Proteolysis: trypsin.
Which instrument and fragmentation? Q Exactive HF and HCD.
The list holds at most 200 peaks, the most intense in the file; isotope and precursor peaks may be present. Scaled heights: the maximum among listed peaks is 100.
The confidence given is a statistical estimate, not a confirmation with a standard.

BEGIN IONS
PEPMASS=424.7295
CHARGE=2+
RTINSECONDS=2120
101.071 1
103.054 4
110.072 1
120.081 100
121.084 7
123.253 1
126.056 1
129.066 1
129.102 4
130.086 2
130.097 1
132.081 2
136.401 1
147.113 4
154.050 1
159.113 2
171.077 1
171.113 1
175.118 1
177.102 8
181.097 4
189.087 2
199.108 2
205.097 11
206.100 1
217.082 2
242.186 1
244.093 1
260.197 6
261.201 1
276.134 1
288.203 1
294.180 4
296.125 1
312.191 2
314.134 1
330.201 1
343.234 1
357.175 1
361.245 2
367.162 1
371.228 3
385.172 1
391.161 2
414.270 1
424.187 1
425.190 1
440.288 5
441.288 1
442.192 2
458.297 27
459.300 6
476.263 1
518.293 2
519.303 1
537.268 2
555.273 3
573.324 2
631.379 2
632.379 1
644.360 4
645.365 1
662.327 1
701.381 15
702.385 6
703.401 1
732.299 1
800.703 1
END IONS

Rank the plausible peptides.
FGADPTLK (99%)

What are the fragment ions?
147.11 is y(1); 260.20 is y(2); 361.25 is y(3); 458.30 is y(4); 573.32 is y(5); 644.36 is y(6); 701.38 is y(7); 205.10 is b(2); 276.13 is b(3); 391.16 is b(4); 129.10 is y(1)-H2O; 130.09 is y(1)-NH3; 242.19 is y(2)-H2O; 343.23 is y(3)-H2O; 440.29 is y(4)-H2O; 177.10 is a(2); 101.07 is int GA-CO; 129.07 is int GA; 171.11 is int PT-CO; 181.10 is int PT-H2O; 199.11 is int PT; 244.09 is int GAD; 294.18 is int PTL-H2O; 296.13 is int DPT-H2O; 312.19 is int PTL; 314.13 is int DPT; 385.17 is int ADPT; 120.08 is Imm-F; 121.08 is Imm-F 13C; 206.10 is b(2) 13C; 261.20 is y(2) 13C; 441.29 is y(4)-H2O 13C; 459.30 is y(4) 13C; 645.37 is y(6) 13C; 702.39 is y(7) 13C

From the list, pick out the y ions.
y1, y2, y3, y4, y5, y6 and y7.

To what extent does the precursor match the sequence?
Referenced to the computed m/z of 424.7293, the error is +0.6 ppm.

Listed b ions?
b2, b3 and b4.